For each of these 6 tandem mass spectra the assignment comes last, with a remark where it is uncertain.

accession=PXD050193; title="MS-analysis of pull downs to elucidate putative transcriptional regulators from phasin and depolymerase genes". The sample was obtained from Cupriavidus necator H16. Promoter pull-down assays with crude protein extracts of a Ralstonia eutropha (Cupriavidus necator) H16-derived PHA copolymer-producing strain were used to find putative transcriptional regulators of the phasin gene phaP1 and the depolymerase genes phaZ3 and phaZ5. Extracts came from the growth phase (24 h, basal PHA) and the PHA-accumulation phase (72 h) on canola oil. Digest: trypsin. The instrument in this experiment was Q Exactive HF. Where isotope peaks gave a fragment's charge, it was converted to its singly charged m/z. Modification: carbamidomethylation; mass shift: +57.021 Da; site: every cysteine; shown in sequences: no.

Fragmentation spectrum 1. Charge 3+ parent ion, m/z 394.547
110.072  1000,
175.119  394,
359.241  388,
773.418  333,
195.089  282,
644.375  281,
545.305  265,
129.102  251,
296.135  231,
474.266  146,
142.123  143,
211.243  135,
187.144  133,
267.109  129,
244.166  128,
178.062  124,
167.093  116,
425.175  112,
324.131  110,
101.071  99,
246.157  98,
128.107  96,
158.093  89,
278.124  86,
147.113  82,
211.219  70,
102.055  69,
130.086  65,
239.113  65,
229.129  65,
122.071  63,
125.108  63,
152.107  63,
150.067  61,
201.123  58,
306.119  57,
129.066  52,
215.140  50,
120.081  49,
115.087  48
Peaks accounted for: y1 175.119; y2 246.157; y3 359.241; y4 474.266; y5 545.305; y6 644.375; y7 773.418; b2 215.140; y1-17 158.093; y2-17 229.129; a2 187.144; a3 244.166; GH-28 internal 167.093; GH internal 195.089; HE-28 internal 239.113; HE internal 267.109; TGH-18 internal 278.124; TGH internal 296.135; GHE-18 internal 306.119; GHE internal 324.131; TGHE internal 425.175; immonium E 102.055; immonium H 110.072
Putative peptide: LTGHEVADLAR [near certain, 99%]
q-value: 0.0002 | Taxon: Cupriavidus necator | Neutral mass: 1180.619 Da

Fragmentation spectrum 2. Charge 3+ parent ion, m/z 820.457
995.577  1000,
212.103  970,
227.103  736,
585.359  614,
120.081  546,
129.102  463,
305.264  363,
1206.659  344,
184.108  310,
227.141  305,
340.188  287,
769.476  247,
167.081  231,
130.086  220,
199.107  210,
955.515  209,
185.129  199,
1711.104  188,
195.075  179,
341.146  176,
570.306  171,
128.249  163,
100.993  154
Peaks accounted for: y5 585.359; y7 769.476; y9 995.577; y11 1206.659; b9 955.515; y1-18 129.102; y1-17 130.086; NPE internal 341.146
Putative peptide: M[Oxidation]ADKPLVLALANPNPEIAPELVK [toss-up, 60%]; or anything else [toss-up, 40%]
Neutral mass: 2458.349 Da

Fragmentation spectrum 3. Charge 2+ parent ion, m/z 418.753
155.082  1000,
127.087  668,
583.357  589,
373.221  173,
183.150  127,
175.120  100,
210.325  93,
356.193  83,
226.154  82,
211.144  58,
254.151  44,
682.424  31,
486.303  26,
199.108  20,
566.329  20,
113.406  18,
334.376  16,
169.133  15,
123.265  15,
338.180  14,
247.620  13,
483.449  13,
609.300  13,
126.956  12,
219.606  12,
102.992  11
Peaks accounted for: y1 175.120; y3 373.221; y4 486.303; y5 583.357; y6 682.424; b2 155.082; b3 254.151; y3-17 356.193; y5-17 566.329; a2 127.087; a3 226.154; PL-28 internal 183.150; PT internal 199.108; PL internal 211.144
Putative peptide: GPVPLPTR [near certain, 99%]
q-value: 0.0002 | Taxon: Cupriavidus necator | Neutral mass: 835.491 Da

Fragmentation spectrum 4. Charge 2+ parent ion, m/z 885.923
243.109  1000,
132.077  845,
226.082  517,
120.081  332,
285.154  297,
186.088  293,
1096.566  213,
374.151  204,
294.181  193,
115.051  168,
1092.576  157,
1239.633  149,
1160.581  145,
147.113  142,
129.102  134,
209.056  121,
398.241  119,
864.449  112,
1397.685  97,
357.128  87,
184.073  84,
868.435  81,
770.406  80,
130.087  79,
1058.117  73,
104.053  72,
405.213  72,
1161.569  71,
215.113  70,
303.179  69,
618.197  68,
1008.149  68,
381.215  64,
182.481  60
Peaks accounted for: y1 147.113; y2 294.181; y7 864.449; y9 1092.576; y10 1239.633; y12 1397.685; b2 243.109; b3 374.151; y1-18 129.102; y1-17 130.087; y3-18 405.213; b2-17 226.082; b3-17 357.128; a2 215.113; immonium M 104.053; immonium F 120.081
Putative peptide: NQMSAFVELQEAEFK [near certain, 99%]
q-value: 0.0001 | Taxon: Cupriavidus necator | Neutral mass: 1769.831 Da

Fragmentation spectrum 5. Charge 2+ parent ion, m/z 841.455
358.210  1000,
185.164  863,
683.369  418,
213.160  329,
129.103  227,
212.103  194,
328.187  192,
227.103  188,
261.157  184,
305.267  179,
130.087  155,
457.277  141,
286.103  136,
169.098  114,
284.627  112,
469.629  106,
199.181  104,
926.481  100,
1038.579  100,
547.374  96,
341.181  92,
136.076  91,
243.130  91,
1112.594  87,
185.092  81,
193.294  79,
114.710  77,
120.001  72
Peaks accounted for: y2 261.157; y3 358.210; y4 457.277; y6 683.369; y9 1038.579; b2 213.160; b3 328.187; y1-18 129.103; y1-17 130.087; y3-17 341.181; a2 185.164; PN internal 212.103; PE internal 227.103
Putative peptide: IVDSTGALELPEVPNK [very likely, 90%]
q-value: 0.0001 | Taxon: Cupriavidus necator | Neutral mass: 1680.895 Da

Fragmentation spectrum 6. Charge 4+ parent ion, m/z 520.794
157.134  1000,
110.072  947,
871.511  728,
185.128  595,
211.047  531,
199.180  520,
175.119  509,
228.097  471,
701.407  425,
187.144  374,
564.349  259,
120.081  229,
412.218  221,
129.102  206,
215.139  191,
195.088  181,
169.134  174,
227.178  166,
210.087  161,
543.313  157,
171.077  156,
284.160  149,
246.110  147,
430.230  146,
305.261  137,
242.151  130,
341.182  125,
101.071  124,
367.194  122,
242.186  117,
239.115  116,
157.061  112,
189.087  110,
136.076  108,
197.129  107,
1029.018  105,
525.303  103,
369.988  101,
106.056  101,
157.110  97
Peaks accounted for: y1 175.119; y4 564.349; y5 701.407; y7 871.511; b2 185.128; b3 242.151; b5 430.230; b6 543.313; y1-18 157.110; b5-18 412.218; b6-18 525.303; a2 157.134; ST-18 internal 171.077; TL-28 internal 187.144; ST internal 189.087; HG internal 195.088; TL-18 internal 197.129; TL internal 215.139; GST-18 internal 228.097; TH internal 239.115; GST internal 246.110; immonium H 110.072; immonium Y 136.076
Putative peptide: LAGSTLLISDTHGIHYLIR [very likely, 90%]
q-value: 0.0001 | Taxon: Cupriavidus necator | Neutral mass: 2079.147 Da